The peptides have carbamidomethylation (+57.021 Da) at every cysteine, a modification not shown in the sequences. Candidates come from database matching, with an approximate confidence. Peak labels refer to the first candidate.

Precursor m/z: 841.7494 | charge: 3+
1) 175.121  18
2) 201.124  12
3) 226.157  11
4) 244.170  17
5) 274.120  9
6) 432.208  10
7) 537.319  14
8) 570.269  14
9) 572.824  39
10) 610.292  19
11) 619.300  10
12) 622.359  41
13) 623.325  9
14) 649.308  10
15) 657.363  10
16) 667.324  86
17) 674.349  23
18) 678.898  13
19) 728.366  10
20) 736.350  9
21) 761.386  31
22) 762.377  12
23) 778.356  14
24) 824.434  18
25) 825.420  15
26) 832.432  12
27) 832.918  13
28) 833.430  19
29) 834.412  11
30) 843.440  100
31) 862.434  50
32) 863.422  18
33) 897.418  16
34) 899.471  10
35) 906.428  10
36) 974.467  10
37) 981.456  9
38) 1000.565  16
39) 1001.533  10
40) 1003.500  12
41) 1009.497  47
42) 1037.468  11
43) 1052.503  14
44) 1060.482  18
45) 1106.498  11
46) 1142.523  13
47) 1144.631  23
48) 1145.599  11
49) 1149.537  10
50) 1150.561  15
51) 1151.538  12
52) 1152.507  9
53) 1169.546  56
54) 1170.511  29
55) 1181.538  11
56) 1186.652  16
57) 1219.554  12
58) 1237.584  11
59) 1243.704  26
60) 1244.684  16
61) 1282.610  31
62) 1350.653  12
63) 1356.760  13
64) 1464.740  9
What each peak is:
201.124 b2
570.269 y6
610.292 b12-H2O++
619.300 b12++
649.308 y7-H2O
667.324 y7
778.356 y8-H2O
897.418 y9
1037.468 b10
1060.482 y10
1150.561 b11
1237.584 b12
1350.653 b13
Best match: LSGVQDGHQDISLLYTEPGAGQTH [0.90]
Mods: none
Monoisotopic mass: 2522.2037 Da
Matched intensity: 20%
From protein: Collagen alpha-1(XVIII) chain (COL18A1, P39060)
Taxon: Homo sapiens
Termini: one end was not made by the enzyme
Order taken from the database: L1-S2, G3-D10, T16-E17, G19-H24

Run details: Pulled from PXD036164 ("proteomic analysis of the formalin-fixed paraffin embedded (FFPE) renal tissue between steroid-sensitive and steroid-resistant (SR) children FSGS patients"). The sample under study is from Homo sapiens. Recorded for this sample: material: kidney biopsy, formalin-fixed paraffin-embedded; clinical group: focal segmental glomerulosclerosis (children). Enzyme used for proteolysis: trypsin. Instrument = Q Exactive HF; fragmentation = HCD.